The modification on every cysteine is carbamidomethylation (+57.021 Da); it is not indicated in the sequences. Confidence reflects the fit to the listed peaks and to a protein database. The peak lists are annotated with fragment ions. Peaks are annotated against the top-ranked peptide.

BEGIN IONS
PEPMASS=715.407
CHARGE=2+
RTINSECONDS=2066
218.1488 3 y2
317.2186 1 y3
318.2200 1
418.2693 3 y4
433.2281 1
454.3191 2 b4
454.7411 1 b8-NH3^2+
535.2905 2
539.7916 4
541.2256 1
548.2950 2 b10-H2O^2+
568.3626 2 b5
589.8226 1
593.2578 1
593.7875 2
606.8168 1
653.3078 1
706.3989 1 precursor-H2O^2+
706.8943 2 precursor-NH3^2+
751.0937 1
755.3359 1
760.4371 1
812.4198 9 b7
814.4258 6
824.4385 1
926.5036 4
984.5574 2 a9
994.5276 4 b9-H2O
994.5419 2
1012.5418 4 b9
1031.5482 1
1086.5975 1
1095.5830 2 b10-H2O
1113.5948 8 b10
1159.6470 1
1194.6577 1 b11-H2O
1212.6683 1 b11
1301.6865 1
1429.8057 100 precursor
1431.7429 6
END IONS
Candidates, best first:
1) RLIANEDLSTVAK	0.99
Modifications: none
Cleavages seen: 6 of 12
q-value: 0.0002
Measured neutral mass: 1428.799 Da

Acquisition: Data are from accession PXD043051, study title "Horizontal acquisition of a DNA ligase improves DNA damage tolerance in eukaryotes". Derived from Adineta vaga. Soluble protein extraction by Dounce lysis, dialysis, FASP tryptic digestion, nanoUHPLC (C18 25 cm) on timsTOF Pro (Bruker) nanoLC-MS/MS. Sample details: material: whole animal soluble protein extract. The protease used was trypsin. Which instrument? timsTOF Pro.